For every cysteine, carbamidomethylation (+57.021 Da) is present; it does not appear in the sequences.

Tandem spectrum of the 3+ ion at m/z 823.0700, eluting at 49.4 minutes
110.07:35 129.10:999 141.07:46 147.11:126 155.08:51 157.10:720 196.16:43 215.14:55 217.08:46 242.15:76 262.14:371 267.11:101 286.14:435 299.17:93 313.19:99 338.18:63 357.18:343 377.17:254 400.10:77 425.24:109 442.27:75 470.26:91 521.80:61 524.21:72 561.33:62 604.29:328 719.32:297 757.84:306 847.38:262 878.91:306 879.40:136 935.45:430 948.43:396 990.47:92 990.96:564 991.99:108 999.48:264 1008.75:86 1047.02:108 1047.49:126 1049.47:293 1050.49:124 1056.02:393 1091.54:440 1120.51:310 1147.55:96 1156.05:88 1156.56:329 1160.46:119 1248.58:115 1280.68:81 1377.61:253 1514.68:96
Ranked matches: {"GVEALQLLEHEQATTQDNLDDK": "almost certain, 99%"}
Mods: none; Chemical formula: C103H167N29O41; Monoisotopic mass: 2466.1874 Da; Intensity explained: 85%; Taxon: Homo sapiens; Observed mass: 2466.188 Da; Order taken from the database: G1-V2, L8-E9, N18-L19
Ion assignments: {"immonium H": 110.07, "a2+": 129.10, "y1+": 147.11, "b2+": 157.10, "LQ internal": 242.15, "y2+": 262.14, "EH internal": 267.11, "b3+": 286.14, "ALQ internal": 313.19, "b4+": 357.18, "y3+": 377.17, "a5+": 442.27, "b5+": 470.26, "EHEQ internal": 524.21, "y5+": 604.29, "y6+": 719.32, "y13++": 757.84, "y7+": 847.38, "y15++": 878.91, "y16++": 935.45, "y8+": 948.43, "y17-H2O++": 990.47, "y17-NH3++": 990.96, "y17++": 999.48, "y18-H2O++": 1047.02, "y18-NH3++": 1047.49, "y9+": 1049.47, "y18++": 1056.02, "y19++": 1091.54, "y10+": 1120.51, "y20-NH3++": 1147.55, "y20++": 1156.05, "y11+": 1248.58, "y12+": 1377.61, "y13+": 1514.68}

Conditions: The specimen is from Homo sapiens. Acquired with HCD fragmentation.